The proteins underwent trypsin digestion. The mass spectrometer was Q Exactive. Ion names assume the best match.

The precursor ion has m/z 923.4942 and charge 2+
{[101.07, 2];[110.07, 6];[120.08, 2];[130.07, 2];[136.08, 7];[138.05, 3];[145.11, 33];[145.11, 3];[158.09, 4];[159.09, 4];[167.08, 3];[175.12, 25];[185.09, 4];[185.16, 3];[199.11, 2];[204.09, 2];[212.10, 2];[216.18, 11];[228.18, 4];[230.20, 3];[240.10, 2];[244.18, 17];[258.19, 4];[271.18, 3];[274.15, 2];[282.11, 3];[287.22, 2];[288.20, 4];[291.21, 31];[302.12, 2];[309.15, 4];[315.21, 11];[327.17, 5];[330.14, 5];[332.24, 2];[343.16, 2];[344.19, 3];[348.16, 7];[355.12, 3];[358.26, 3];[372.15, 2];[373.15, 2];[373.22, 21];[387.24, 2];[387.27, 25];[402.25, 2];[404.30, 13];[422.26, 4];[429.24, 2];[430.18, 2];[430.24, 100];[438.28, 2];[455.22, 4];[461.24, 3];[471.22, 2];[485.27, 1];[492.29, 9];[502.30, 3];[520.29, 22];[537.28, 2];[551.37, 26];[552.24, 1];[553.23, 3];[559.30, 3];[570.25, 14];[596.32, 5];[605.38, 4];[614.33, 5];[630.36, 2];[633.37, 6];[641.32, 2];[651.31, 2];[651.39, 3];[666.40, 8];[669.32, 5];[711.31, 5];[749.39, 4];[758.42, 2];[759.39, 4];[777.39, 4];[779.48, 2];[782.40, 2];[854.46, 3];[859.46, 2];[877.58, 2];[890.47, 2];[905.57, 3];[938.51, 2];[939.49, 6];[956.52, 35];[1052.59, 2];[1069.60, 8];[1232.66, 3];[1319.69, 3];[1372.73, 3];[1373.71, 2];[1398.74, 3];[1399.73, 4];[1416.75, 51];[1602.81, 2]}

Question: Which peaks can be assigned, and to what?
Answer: 430.24: b3+, 1416.75: y12+, 956.52: y8+, 145.11: whole tag, 387.27: y3+, 175.12: y1+, 244.18: b1+, 570.25: int(PTQQD), 216.18: a1+, 315.21: b2+, 1069.60: y9+, 136.08: Imm-Y, 348.16: int(PSY), 939.49: y8-NH3+, 614.33: b5+, 330.14: int(PSY-H2O), 596.32: b5-H2O+, 327.17: int(PTQ), 669.32: int(PTQQDV), 749.39: a6+, 288.20: y2+, 309.15: int(PTQ-H2O), 158.09: y1-NH3+, 455.22: int(PTQQ), 185.09: int(PS), 759.39: b6-H2O+, 777.39: b6+, 1399.73: y12-NH3+, 1232.66: y10+, 1319.69: y11+, 461.24: int(PSYL), 271.18: y2-NH3+, 502.30: y4+, 167.08: int(PS-H2O), 1398.74: y12-H2O+, 630.36: y5+, 890.47: b7+, 372.15: int(QQD), 343.16: int(QDV), 199.11: int(PT), 101.07: Imm-Q, 938.51: y8-H2O+, 859.46: y7+, 287.22: a2+, 471.22: int(QQDV), 1602.81: y14+, 402.25: a3+, 758.42: y6+, 485.27: y4-NH3+

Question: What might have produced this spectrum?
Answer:
1. [iTRAQ4plex]-VADPSYLPTQQDVLR [very high, 99%]

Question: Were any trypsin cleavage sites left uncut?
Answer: It has none.

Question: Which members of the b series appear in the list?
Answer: b1, b2, b3, b5, b6 and b7.

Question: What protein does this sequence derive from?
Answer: Guanine nucleotide-binding protein G(q) subunit alpha (Gnaq, P21279), residues 167 to 181.